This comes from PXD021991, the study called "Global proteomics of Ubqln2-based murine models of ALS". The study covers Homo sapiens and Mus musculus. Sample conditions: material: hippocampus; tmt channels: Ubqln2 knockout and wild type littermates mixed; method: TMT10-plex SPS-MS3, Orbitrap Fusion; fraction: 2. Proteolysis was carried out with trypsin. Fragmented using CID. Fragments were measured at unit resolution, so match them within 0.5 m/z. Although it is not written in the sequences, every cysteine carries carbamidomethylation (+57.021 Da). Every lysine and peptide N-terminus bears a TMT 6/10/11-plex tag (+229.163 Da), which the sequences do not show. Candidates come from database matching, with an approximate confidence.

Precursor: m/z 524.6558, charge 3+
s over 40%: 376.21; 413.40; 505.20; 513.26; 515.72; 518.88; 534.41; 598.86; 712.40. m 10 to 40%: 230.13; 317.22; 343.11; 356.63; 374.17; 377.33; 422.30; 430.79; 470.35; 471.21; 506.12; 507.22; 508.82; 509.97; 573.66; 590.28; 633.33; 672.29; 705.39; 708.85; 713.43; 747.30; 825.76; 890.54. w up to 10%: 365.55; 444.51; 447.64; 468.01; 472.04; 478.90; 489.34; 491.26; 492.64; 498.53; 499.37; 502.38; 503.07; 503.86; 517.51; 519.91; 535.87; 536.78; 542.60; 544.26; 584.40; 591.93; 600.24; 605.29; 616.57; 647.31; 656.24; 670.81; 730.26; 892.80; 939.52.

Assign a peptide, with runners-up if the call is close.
{"LQLQLNQEK": "99%"}

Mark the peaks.
317.22: y3++, 343.11: b1, 356.63: b4++, 374.17: y4++, 376.21: y1, 377.33: y1 M+1, 413.40: b5++, 430.79: y5++, 470.35: b6++, 505.20: y2, 506.12: y2 M+1, 518.88: prec-H2O+++, 534.41: b7++, 584.40: b3, 598.86: b8++, 633.33: y3, 712.40: b4, 713.43: b4 M+1, 747.30: y4, 939.52: b6

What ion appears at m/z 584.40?
m/z 584.40 is identified as b3, representing the first 3 residues (LQL), charge 1+.

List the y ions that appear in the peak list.
y1, y2, y3, y4 and y5.

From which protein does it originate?
Bridge-like lipid transfer protein family member 2 (BLTP2, Q14667, Homo sapiens), residues 1858 to 1866; number of other genes with the same peptide: 1.

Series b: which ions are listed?
b1, b3, b4, b5, b6, b7 and b8.